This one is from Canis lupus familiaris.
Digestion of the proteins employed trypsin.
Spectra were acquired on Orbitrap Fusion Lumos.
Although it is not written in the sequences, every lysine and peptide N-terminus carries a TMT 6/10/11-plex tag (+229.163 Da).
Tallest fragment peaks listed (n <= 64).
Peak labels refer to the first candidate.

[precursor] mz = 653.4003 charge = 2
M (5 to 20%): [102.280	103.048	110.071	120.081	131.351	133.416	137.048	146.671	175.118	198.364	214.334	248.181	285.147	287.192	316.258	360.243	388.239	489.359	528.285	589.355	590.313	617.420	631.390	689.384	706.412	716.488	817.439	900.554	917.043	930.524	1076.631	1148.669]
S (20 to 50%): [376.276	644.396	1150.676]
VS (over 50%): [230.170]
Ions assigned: y1 +K at 376.276, y2 +L at 489.359, y3 +Q at 617.420, y4 +V at 716.488, b1 +G at 287.192, b2 +T at 388.239, b3 +W(+15.99) at 590.313, b4 +V at 689.384, b5 +Q at 817.439, b6 +L at 930.524, a2 at 360.243, p-H2O++ at 644.396, whole tag at 230.170
Hits:
1) GTW(+15.99)VQLK - fairly high
Calculated monoisotopic mass: 1304.7858 Da; Precursor error: +0.2 ppm; Matched intensity: 55%; Observed mass: 1304.786 Da; Order not fixed by the main ion series: none